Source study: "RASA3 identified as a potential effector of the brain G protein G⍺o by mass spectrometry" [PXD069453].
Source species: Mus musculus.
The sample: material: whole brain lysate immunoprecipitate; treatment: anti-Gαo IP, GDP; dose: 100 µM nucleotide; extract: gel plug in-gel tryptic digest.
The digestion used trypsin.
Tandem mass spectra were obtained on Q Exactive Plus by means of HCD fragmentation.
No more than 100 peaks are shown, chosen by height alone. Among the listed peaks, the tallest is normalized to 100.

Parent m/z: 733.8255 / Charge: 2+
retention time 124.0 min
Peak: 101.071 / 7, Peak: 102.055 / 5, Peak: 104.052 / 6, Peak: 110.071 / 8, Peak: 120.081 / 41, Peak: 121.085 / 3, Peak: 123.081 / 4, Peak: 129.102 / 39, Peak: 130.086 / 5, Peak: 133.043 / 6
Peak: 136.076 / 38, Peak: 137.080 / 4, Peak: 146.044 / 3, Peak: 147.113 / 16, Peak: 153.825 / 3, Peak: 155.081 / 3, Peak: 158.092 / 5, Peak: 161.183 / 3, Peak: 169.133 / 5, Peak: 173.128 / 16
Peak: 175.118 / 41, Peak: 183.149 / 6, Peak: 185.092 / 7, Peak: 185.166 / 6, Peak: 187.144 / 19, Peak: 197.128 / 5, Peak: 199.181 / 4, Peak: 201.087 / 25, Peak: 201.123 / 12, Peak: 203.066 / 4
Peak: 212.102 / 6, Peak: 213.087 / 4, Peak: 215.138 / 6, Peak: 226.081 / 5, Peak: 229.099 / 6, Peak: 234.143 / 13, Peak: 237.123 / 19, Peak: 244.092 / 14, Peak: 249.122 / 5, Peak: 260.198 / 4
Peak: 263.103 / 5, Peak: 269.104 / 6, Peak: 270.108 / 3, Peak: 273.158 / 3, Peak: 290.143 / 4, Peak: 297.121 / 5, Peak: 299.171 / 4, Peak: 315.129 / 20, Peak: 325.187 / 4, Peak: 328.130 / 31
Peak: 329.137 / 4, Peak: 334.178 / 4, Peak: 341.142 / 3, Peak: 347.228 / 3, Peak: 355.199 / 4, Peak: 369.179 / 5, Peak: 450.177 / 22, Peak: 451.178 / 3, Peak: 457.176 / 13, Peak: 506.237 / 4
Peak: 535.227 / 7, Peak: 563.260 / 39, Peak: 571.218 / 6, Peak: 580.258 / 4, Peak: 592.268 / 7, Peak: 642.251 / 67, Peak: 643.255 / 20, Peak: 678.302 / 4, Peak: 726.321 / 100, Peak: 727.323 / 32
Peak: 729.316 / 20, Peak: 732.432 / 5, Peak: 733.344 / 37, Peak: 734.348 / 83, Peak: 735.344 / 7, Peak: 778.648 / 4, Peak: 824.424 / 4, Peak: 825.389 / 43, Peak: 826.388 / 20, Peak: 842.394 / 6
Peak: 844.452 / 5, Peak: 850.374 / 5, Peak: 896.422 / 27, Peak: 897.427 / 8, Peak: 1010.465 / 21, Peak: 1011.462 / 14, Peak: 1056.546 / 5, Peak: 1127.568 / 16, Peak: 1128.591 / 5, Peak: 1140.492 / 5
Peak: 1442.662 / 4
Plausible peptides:
1) C(+39.99)LAENAVYLC(+57.02)DR (0.70)
Precursor neutral mass: 1465.636 Da
Explained peaks: 175.12 [y1], 290.14 [y2], 450.18 [y3], 563.26 [y4], 726.32 [y5], 825.39 [y6], 896.42 [y7], 1010.47 [y8], 328.13 [b3], 457.18 [b4], 571.22 [b5], 642.25 [b6], 158.09 [y1-NH3], 229.10 [a2], 201.09 [int AE], 226.08 [int EN-H2O], 244.09 [int EN], 297.12 [int AEN-H2O], 315.13 [int AEN], 102.06 [Imm-E], 133.04 [Imm-C(cam)], 136.08 [Imm-Y], 137.08 [Imm-Y isotope], 329.14 [b3 isotope], 451.18 [y3 isotope], 643.26 [b6 isotope], 727.32 [y5 isotope], 826.39 [y6 isotope], 897.43 [y7 isotope], 1011.46 [y8 isotope]